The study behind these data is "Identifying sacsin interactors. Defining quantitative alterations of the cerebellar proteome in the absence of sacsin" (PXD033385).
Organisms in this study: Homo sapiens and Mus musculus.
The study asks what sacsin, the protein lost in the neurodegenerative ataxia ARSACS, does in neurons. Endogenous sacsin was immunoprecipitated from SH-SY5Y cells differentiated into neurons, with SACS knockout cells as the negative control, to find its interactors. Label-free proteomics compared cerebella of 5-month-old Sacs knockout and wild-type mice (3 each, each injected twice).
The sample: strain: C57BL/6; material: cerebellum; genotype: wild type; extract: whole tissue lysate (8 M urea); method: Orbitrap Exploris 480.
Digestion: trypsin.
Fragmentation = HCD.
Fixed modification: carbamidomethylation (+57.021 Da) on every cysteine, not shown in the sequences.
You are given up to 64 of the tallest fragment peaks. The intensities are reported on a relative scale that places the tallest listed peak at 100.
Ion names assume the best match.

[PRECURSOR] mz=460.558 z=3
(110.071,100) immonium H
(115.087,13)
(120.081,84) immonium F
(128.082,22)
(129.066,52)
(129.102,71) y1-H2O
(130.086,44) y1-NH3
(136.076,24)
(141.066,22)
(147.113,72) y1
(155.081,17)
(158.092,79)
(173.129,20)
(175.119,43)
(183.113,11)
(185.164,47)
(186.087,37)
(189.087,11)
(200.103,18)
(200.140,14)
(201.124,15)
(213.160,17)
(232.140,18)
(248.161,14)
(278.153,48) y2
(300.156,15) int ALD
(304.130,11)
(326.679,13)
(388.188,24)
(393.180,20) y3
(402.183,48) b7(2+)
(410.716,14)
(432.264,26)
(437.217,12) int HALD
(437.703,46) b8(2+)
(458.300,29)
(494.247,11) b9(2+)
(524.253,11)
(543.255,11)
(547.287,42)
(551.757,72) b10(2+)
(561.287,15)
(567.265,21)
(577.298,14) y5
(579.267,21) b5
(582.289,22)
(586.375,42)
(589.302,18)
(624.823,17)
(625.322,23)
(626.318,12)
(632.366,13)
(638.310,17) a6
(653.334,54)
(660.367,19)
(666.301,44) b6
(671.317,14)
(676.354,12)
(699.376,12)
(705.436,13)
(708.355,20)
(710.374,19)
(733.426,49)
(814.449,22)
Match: RSGMFSHALDMK (prob. 99%)
Molecular formula: C58H94N18O17S2 | Calculated monoisotopic mass: 1378.6486 Da | Intensity explained: 40% | Bond coverage: 7 of 11 | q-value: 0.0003 | From protein: Acetyl-coenzyme A transporter 1 (Slc33a1, Q99J27) | Protein's organism: Mus musculus | Precursor neutral mass: 1378.652 Da | Stretches of unproven order: R1-F5